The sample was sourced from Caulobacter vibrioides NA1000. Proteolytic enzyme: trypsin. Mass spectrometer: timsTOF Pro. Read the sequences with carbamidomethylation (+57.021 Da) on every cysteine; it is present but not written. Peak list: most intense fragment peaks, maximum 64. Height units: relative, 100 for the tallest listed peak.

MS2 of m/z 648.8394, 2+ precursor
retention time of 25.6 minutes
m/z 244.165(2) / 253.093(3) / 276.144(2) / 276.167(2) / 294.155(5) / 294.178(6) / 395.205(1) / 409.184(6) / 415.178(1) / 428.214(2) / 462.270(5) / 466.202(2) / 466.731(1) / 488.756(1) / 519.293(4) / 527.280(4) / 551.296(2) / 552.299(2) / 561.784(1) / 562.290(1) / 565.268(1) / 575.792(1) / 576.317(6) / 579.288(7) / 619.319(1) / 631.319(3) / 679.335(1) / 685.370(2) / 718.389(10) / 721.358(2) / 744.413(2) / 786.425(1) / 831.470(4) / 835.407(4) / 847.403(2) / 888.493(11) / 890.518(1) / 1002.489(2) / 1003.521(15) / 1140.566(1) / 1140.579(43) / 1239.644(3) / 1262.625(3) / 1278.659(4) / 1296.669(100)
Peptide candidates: {"GVHDGLAAGGPAFK": 0.99}
Modifications: none; Precursor mass error: +1.6 ppm; Matched intensity: 86%; Cleavages seen: 12 of 13; Taxon: Caulobacter vibrioides; Observed mass: 1295.664 Da; Order taken from the database: none
Explained peaks:
y(2)+ +FK	294.178
y(4)+ +PA	462.270
y(5)+ +G	519.293
y(6)+ +G	576.317
y(8)+ +AA	718.389
y(9)+ +L	831.470
y(10)+ +G	888.493
y(11)+ +D	1003.521
y(12)+ +H	1140.579
y(13)+ +V	1239.644
b(3)+ +GVH	294.155
b(4)+ +D	409.184
b(5)+ +G	466.202
b(6)+ +L	579.288
b(8)+ +AA	721.358
b(10)+ +GG	835.407
b(11)++ +P	466.731
b(13)++ +AF	575.792
y(12)-H2O++	561.784
b(3)-H2O+	276.144
a(6)+	551.296
prec+	1296.669
internal HD	253.093
y(12)-H2O++ iso1	562.290